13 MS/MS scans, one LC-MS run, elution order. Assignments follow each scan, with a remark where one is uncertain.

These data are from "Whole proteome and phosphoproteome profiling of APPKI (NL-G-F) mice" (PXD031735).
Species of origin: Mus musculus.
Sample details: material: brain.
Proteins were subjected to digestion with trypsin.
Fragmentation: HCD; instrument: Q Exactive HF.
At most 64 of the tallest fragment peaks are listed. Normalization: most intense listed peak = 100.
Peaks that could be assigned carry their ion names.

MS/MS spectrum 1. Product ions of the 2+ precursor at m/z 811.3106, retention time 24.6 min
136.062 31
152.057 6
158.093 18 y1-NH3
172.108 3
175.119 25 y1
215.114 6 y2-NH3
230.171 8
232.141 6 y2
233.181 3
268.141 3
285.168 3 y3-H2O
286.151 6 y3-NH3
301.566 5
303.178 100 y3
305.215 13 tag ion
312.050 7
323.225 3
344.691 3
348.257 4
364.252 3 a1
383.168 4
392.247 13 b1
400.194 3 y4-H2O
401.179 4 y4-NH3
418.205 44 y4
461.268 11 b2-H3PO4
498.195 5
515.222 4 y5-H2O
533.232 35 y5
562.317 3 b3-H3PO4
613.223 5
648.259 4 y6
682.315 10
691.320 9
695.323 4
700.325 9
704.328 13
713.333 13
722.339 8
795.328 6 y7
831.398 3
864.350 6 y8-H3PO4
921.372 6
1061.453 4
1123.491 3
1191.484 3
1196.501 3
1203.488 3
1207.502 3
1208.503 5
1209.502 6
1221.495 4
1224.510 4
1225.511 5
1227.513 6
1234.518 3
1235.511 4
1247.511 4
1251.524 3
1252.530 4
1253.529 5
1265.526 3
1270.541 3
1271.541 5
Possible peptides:
- [TMTpro]-SS[Phospho]TS[Phospho]FDDDAGR [medium, 75%]
- [TMTpro]-SST[Phospho]S[Phospho]FDDDAGR [very low, 20%]
Species: Mus musculus

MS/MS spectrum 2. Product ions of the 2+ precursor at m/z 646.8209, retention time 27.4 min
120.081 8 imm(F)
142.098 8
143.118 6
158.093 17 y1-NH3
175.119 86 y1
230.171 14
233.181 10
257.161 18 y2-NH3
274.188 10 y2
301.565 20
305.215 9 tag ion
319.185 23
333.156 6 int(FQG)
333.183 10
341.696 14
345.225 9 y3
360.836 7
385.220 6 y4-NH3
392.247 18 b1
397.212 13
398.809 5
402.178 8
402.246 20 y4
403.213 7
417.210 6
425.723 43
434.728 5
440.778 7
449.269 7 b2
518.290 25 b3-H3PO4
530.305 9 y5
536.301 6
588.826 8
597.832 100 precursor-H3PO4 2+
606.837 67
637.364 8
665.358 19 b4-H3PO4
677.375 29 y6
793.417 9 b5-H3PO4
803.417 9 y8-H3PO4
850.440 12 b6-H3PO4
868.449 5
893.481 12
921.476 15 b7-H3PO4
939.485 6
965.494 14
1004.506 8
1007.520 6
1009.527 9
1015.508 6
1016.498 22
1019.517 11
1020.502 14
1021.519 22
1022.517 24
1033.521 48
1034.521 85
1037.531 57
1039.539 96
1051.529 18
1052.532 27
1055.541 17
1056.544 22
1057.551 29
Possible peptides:
- [TMTpro]-SGS[Phospho]FQGAVR [high, 99%]
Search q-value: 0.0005
Species: Mus musculus
Order not shown by the fragments: none

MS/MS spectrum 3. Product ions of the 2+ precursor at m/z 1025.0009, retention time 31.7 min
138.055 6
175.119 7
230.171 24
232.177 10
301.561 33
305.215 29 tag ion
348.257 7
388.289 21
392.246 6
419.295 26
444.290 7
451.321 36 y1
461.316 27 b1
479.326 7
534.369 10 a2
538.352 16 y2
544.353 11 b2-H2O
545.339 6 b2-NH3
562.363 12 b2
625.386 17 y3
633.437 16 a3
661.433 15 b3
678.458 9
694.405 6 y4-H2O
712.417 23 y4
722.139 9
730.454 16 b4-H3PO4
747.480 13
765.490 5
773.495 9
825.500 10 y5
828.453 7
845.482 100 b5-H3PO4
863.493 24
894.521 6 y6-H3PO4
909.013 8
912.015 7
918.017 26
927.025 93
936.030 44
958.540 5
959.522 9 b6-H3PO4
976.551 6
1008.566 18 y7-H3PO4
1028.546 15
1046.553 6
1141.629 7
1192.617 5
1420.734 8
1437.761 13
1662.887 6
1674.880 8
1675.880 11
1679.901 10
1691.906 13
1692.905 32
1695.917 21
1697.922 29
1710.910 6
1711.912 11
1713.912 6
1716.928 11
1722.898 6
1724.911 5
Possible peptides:
- [TMTpro]-RTVS[Phospho]DNS[Phospho]LSSSK[TMTpro] [fairly high, 95%]
Species: Mus musculus
Order not shown by the fragments: S4-S7

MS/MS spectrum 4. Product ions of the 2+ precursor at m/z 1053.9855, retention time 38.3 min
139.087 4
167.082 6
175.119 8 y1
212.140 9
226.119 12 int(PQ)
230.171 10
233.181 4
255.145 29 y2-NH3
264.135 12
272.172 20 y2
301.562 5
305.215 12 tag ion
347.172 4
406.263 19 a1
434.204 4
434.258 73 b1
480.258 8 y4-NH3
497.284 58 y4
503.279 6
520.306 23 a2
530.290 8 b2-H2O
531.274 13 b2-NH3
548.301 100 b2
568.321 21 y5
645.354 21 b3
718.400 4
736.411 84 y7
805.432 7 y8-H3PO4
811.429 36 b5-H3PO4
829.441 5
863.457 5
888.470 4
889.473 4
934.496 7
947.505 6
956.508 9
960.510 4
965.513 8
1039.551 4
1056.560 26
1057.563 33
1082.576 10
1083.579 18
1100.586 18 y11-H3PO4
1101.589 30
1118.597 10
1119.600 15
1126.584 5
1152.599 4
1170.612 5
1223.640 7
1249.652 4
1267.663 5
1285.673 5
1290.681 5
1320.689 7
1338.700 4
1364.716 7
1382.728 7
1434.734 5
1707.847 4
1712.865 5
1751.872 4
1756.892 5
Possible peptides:
- [TMTpro]-ENPPS[Phospho]PPTS[Phospho]PAAPQPR [fairly high, 95%]
Species: Mus musculus
Order not shown by the fragments: P4-S9, P10-A11, P13-Q14

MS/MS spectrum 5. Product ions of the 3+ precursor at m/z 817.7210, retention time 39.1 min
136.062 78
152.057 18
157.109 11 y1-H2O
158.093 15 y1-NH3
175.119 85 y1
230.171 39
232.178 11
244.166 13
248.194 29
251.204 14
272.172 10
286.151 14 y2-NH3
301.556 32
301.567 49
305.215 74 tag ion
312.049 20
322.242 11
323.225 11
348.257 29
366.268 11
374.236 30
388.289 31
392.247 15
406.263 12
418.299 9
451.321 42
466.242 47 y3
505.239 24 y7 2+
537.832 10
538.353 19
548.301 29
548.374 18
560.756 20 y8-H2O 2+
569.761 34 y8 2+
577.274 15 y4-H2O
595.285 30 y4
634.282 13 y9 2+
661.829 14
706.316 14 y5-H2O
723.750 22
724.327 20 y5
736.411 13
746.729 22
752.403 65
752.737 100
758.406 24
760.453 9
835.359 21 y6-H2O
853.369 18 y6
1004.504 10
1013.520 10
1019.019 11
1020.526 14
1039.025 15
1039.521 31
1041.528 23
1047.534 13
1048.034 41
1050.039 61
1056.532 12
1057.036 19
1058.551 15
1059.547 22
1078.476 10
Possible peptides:
- [TMTpro]-S[Phospho]K[TMTpro]S[Phospho]IEEREEEYQR [high, 99%]
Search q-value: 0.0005
Order not shown by the fragments: S1-I4, Y11-Q12

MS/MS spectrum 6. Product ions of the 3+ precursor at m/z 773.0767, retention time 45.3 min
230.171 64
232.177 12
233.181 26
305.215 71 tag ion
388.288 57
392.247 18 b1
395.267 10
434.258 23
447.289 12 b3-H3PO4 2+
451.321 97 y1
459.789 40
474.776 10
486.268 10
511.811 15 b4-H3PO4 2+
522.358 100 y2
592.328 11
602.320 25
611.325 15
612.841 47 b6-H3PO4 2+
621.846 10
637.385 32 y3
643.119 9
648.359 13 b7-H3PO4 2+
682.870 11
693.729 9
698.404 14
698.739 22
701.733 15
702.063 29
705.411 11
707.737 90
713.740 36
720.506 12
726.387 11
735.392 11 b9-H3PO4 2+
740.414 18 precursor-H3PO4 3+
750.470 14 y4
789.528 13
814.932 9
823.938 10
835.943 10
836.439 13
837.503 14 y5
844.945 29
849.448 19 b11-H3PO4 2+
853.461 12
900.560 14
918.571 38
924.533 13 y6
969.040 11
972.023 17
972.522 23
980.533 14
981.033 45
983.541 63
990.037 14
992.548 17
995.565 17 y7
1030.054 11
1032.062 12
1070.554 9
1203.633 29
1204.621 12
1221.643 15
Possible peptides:
- [TMTpro]-SK[TMTpro]S[Phospho]ESDASSLDAK[TMTpro] [fairly high, 95%]
Species: Mus musculus
Order not shown by the fragments: K2-D6

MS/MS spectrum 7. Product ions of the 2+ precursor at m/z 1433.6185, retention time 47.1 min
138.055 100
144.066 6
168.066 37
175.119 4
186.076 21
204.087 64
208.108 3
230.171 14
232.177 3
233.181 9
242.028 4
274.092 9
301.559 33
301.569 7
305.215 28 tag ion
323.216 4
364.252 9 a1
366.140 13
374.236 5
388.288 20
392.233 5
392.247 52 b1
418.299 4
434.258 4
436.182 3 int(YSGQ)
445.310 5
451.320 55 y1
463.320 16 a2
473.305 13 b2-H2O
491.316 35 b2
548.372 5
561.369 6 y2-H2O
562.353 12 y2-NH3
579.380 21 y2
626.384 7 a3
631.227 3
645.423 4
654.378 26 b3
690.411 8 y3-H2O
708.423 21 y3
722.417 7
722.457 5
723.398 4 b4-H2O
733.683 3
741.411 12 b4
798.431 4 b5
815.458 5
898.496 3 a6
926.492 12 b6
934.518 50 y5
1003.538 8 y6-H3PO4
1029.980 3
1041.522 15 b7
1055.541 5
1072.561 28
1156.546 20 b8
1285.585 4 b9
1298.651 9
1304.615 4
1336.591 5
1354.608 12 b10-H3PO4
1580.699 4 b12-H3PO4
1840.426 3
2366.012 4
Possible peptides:
- [TMTpro]-SVYSGQDDES[Phospho]PESS[Phospho]PEEQK[TMTpro] [fairly high, 95%]
Species: Mus musculus
Order not shown by the fragments: S10-S14, P15-E16

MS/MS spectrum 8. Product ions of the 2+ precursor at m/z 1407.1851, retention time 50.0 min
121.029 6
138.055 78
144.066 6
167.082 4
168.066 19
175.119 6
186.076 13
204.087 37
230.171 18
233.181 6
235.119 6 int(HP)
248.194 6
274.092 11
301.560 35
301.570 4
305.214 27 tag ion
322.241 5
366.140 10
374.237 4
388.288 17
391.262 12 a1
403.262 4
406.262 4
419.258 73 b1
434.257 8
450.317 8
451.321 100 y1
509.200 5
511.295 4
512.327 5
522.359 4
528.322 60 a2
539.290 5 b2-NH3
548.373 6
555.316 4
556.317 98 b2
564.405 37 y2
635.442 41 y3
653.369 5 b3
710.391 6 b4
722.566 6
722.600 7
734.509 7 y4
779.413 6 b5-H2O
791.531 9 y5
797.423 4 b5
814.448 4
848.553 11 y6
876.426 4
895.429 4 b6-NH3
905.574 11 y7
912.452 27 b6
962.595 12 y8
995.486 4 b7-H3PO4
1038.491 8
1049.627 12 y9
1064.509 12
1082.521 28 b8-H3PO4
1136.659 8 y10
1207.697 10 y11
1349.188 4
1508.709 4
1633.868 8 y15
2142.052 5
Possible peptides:
- [TMTpro]-NHPGSDT[Phospho]SPEAEASSGGGGVALK[TMTpro] [low, 60%]
- [TMTpro]-NHPGSDTS[Phospho]PEAEASSGGGGVALK[TMTpro] [low, 40%]
Species: Mus musculus

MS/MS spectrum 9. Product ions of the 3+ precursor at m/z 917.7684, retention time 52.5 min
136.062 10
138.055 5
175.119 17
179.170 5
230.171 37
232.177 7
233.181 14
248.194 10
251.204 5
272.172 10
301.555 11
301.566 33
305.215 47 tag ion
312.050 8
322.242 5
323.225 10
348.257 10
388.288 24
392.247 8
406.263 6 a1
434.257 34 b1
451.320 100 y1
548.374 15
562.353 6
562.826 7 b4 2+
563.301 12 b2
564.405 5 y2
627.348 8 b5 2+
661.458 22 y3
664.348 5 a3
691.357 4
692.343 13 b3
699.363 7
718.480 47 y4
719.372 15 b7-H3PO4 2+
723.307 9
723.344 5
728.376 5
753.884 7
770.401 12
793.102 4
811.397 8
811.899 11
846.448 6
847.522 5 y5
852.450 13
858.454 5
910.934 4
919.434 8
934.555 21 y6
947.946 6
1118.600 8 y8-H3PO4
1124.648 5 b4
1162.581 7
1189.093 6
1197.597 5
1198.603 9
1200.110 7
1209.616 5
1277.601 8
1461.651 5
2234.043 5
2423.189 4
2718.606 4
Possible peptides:
- [TMTpro]-EEEK[TMTpro]ES[Phospho]DS[Phospho]DSEGPIK[TMTpro] [fairly high, 95%]
Species: Mus musculus
Order not shown by the fragments: S6-D9

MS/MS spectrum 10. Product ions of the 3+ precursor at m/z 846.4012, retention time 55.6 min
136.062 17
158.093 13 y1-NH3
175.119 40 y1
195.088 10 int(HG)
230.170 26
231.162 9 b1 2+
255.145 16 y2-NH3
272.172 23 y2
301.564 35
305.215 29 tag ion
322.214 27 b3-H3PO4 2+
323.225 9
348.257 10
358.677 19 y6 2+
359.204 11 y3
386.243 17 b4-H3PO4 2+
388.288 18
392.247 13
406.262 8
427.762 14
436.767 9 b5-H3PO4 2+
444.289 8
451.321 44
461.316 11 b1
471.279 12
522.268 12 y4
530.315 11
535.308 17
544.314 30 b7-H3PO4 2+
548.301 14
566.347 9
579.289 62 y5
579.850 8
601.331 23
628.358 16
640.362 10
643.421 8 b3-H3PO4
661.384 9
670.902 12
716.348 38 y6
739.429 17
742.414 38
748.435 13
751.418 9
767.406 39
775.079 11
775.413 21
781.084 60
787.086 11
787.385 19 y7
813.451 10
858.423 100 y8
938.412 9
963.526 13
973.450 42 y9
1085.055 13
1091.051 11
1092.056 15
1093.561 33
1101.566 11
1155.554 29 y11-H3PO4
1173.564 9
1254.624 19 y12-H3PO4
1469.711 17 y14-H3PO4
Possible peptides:
- [TMTpro]-RIS[Phospho]QTSQVS[Phospho]IDAAHGYSPR [high, 98%]
Species: Mus musculus
Order not shown by the fragments: I2-I10

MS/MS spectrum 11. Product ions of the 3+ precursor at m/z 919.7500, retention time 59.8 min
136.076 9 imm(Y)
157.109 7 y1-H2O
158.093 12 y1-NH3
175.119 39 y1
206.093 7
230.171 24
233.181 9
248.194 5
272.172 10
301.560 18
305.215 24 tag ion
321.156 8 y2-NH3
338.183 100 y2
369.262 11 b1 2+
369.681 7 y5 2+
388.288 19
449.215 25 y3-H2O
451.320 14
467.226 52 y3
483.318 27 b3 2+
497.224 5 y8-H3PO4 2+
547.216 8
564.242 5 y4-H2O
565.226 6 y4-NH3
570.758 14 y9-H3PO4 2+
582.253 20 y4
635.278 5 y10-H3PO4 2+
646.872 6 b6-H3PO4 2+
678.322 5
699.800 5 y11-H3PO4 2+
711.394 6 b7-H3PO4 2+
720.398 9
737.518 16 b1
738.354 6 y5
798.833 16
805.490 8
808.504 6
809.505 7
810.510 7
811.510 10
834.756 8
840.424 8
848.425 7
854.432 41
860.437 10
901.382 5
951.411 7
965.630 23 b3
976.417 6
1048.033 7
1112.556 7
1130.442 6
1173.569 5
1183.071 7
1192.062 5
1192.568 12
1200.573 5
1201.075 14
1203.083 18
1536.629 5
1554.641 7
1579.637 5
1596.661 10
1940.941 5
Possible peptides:
- [TMTpro]-K[TMTpro]LDS[Phospho]EEEFGS[Phospho]ERDEYR [high, 99%]
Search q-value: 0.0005
Species: Mus musculus
Order not shown by the fragments: L2-D3, S4-E11

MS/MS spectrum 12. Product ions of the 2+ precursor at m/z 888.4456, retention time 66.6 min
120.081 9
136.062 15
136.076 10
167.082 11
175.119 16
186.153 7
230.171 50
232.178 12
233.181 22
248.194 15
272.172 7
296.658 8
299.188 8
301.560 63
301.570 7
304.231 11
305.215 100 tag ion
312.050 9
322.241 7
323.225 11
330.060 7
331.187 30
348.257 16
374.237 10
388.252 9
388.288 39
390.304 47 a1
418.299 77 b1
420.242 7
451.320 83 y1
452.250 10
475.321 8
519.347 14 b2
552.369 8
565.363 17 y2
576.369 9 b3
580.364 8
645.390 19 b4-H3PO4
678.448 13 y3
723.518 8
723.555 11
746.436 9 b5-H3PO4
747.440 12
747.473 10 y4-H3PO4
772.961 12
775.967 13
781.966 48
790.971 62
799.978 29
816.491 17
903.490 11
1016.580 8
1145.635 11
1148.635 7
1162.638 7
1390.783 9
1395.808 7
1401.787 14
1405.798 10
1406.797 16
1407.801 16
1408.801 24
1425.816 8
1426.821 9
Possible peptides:
- [TMTpro]-LTGS[Phospho]TSS[Phospho]LNK[TMTpro] [medium, 65%]
- [TMTpro]-LTGSTS[Phospho]S[Phospho]LNK[TMTpro] [very low, 10%]
- [TMTpro]-LTGST[Phospho]SS[Phospho]LNK[TMTpro] [very low, 10%]
- [TMTpro]-LTGS[Phospho]TS[Phospho]SLNK[TMTpro] [very low, 5%]
Species: Mus musculus

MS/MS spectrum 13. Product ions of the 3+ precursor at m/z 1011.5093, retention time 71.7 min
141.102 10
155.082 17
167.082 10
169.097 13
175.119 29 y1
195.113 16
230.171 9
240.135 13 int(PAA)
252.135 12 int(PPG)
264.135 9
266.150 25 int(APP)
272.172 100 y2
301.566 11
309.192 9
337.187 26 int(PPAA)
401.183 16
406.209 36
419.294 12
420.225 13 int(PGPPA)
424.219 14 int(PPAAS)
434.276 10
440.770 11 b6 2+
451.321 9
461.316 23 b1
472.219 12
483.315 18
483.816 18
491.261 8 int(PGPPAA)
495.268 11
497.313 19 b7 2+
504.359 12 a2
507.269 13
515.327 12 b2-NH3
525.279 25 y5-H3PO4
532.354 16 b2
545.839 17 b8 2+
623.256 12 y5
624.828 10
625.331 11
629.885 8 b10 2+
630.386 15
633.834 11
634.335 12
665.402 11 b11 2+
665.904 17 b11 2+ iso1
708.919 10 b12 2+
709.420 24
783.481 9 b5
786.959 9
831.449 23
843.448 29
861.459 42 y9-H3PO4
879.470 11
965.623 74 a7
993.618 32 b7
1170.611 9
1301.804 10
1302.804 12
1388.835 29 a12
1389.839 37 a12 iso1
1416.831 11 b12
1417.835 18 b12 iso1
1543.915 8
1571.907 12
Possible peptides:
- [TMTpro]-RAPPGPLPPAASPGPPAAS[Phospho]PPAAPSS[Phospho]PR [fairly high, 85%]
Species: Mus musculus
Order not shown by the fragments: P3-G5, P9-A10, P13-A23, P24-S26